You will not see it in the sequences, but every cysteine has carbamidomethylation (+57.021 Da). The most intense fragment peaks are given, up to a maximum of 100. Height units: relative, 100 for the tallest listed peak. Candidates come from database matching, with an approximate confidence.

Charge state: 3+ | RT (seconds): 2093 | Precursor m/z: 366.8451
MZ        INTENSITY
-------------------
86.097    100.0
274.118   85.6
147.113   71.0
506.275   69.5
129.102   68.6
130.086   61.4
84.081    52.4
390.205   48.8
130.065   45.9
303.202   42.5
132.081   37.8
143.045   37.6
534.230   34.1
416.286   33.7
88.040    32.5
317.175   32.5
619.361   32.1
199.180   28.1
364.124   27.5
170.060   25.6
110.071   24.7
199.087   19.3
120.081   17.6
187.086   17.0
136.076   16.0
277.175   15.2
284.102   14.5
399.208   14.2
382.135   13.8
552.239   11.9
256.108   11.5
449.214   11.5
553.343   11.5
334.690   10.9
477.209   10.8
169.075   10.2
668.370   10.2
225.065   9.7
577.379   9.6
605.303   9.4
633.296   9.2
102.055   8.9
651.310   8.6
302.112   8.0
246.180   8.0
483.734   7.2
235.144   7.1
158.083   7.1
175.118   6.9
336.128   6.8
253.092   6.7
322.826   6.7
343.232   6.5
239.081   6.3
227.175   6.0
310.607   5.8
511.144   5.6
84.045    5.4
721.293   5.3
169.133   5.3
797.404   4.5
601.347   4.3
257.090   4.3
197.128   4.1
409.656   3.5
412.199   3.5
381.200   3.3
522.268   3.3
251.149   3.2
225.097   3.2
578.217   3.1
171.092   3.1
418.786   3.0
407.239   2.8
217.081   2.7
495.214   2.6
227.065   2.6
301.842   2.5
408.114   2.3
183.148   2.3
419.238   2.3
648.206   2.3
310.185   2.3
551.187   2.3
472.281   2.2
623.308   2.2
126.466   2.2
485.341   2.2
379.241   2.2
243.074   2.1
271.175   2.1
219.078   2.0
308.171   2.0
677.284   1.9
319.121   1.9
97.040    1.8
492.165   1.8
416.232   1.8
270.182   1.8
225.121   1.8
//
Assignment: DWEDHLGVK [firm]
PTMs: none
Calculated mass: 1097.5142 Da
Explained intensity: 54%
Cleavages seen: 7 of 8
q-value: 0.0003
Organism: Sordaria macrospora
Neutral mass: 1097.513 Da
Termini: one end was not made by the enzyme
Order not fixed by the main ion series: D1-W2
Fragment matches:
immonium E-H2O: 84.05
immonium K-NH3: 84.08
immonium L/I: 86.10
a(1): 88.04
immonium E: 102.06
immonium H: 110.07
y(1)-H2O: 129.10
y(1)-NH3: 130.09
y(1): 147.11
internal DH-CO: 225.10
y(2): 246.18
internal HL: 251.15
internal DH: 253.09
internal LGV: 270.18
a(2): 274.12
y(5)++: 277.18
b(2)-H2O: 284.10
b(2): 302.11
y(3): 303.20
internal HLG: 308.17
y(6)++: 334.69
internal EDH-H2O: 364.12
internal EDH: 382.14
y(7)-H2O++: 390.21
y(7)++: 399.21
internal HLGV: 407.24
y(4): 416.29
y(8)-NH3++: 483.73
y(5): 553.34
y(6): 668.37
y(7): 797.40

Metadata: Sample organism: Sordaria macrospora. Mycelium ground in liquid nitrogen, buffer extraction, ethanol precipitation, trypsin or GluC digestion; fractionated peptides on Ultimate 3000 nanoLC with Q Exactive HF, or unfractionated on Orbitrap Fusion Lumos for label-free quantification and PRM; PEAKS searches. Conditions of this sample: strain: R19027 (wild type); genotype: wild type; genome: PRJNA391581; material: mycelium; time: 7 days; medium: BMM liquid medium; method: trypsin digestion, pH 8. Proteins were subjected to digestion with trypsin.